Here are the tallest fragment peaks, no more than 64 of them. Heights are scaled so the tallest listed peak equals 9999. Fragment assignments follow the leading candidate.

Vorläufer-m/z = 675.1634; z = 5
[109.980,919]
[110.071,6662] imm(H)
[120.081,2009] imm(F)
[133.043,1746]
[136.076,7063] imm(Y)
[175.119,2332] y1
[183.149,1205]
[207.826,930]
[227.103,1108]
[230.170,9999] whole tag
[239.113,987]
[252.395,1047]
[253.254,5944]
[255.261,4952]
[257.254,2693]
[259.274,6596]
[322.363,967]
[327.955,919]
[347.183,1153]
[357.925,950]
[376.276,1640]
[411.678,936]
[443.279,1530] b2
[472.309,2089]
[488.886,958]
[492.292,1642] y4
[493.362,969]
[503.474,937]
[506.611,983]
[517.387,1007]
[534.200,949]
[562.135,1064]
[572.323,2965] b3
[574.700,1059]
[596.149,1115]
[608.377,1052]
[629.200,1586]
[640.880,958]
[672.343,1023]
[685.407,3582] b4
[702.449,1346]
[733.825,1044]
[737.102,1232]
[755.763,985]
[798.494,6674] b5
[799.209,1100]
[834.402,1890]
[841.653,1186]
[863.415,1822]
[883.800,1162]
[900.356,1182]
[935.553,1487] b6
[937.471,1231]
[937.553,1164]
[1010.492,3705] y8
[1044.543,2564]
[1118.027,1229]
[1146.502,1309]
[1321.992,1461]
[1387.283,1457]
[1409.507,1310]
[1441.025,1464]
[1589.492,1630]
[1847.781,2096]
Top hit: [+229.1629]-NVELLHIHTEGPGTYNK[+229.1629]PEYEGIFR, good, 90%
Mods: a TMT 6/10/11-plex tag on the N-terminus and a TMT 6/10/11-plex tag on K17; Elemental formula: C148[13C]8H237N37[15N]2O44; Share of listed intensity explained: 38%; Bond coverage: 8 of 24; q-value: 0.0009; Protein match: Acetyl-CoA hydrolase (MGAL_10B076283, A0A8B6CDR5); Location: 331-355; Organism: Mytilus galloprovincialis; Observed mass: 3370.781 Da

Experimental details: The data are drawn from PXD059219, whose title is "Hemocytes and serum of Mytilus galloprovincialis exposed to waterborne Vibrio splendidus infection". Species sampled: Mytilus galloprovincialis. Sample details: run type: fraction series; material: hemocytes; tmt mix: 5 control and 5 Vibrio splendidus infected pools; fraction: high pH fraction 6. The peptides come from proteins digested with trypsin. The data come from LTQ Orbitrap Elite.